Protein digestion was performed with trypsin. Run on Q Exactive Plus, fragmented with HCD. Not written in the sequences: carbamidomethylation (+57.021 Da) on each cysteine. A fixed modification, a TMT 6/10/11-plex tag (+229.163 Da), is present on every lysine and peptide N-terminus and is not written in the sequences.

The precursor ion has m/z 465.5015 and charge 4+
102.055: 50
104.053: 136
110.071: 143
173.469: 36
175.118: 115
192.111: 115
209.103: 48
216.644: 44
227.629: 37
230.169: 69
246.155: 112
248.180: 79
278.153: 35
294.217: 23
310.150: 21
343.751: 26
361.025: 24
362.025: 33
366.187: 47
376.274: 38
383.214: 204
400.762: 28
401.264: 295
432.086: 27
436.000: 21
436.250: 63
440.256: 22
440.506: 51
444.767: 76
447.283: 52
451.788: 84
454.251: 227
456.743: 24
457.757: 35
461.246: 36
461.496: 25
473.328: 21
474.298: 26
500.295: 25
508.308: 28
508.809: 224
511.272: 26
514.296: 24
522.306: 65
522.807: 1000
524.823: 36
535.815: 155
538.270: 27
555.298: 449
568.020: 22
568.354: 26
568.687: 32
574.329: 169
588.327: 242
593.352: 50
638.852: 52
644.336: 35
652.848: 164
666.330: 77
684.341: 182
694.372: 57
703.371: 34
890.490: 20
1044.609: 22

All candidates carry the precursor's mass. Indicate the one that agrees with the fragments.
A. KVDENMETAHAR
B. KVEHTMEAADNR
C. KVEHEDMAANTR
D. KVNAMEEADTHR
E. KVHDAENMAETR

Answer: A
The matched b and y ions number 17 for A, 3 for B, 4 for C, 3 for D and 3 for E.

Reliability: 99%
What each peak is:
102.055: Imm-E
104.053: Imm-M
110.071: Imm-H
175.118: y1
192.111: y3++
209.103: internal AH
227.629: y4++
230.169: tag ion
246.155: y2
278.153: y5++
294.217: b1++
310.150: internal TAH
343.751: b2++
366.187: y3-NH3
383.214: y3
401.264: b3++
454.251: y4
461.246: parent-NH3++++
461.496: parent-NH3++++ isotope
514.296: b5-NH3++
522.807: b5++
538.270: y5-NH3
555.298: y5
588.327: b6++
644.336: b7-NH3++
652.848: b7++
666.330: y6-H2O
684.341: y6
694.372: b8-H2O++
703.371: b8++
1044.609: b5